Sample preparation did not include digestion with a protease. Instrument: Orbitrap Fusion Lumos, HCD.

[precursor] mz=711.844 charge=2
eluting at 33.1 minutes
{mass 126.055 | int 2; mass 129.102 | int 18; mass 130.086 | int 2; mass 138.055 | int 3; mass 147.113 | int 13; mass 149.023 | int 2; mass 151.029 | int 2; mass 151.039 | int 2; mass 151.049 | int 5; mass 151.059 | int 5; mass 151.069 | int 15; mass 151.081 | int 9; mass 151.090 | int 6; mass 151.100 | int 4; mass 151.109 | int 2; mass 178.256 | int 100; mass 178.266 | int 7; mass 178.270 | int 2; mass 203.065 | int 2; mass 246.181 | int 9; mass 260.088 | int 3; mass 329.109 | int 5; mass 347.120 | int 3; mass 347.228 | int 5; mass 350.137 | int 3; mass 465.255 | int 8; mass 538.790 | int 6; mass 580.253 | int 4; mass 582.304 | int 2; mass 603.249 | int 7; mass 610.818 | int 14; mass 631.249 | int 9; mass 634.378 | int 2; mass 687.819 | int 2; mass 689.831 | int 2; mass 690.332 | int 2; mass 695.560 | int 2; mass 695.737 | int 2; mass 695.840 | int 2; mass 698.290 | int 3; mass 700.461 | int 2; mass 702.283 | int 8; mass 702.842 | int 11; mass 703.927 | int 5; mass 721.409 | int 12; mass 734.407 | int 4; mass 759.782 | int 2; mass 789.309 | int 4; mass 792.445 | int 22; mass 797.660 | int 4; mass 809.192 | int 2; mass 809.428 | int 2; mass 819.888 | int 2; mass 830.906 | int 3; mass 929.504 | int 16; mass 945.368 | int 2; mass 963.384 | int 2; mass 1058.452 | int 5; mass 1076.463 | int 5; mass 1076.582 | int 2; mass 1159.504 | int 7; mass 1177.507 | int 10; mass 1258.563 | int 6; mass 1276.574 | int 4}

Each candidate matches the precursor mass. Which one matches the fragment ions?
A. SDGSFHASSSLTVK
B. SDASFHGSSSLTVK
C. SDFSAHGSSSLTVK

A = SDGSFHASSSLTVK. A count of matched b and y ions gives 22 for A, 13 for B and 14 for C.

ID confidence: 99%
What each peak is: 129.102 y1-H2O; 130.086 y1-NH3; 147.113 y1; 203.065 b2; 246.181 y2; 260.088 b3; 329.109 b4-H2O; 347.120 b4; 347.228 y3; 465.255 y9^2; 538.790 y10^2; 580.253 b12-H2O^2; 582.304 y11^2; 603.249 a6; 610.818 y12^2; 631.249 b6; 634.378 y6; 702.283 b7; 702.842 p-H2O^2; 721.409 y7; 789.309 b8; 792.445 y8; 929.504 y9; 945.368 b10-H2O; 963.384 b10; 1058.452 b11-H2O; 1076.463 b11; 1076.582 y10; 1159.504 b12-H2O; 1177.507 b12; 1258.563 b13-H2O; 1276.574 b13